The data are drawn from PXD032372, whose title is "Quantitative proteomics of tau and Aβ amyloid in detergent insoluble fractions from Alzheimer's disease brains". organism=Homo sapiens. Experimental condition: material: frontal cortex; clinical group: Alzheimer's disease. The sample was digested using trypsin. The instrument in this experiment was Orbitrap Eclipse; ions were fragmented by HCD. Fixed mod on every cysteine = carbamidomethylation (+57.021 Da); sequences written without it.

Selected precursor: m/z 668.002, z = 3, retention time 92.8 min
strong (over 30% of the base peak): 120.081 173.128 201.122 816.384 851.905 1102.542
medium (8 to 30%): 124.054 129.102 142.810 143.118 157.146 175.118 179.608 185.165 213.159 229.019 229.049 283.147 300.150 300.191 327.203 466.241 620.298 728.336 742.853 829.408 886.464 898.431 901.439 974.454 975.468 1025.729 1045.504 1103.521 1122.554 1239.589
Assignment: SLVAFGTSHGFGLFDYQR, 90%
Mods: none; Chemical formula: C93H132N24O26; Monoisotopic mass: 2000.9745 Da; Bond coverage: 11 of 17; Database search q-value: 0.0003; Taxon: Homo sapiens; Precursor neutral mass: 2000.984 Da; Cleavage: one end was not made by the enzyme; Residues whose order the peaks leave open: S1-L2, G6-S8, G12-L13, F14-D15, Y16-Q17
Marked peaks:
F immonium: 120.081
a2: 173.128
y1: 175.118
int LV-CO: 185.165
b2: 201.122
int LV: 213.159
b3: 300.191
y3: 466.241
y10²⁺: 620.298
y5: 728.336
y13²⁺: 742.853
y14²⁺: 816.384
y15²⁺: 851.905
y7: 898.431
y16²⁺: 901.439
y8: 1045.504
y9: 1102.542
y10: 1239.589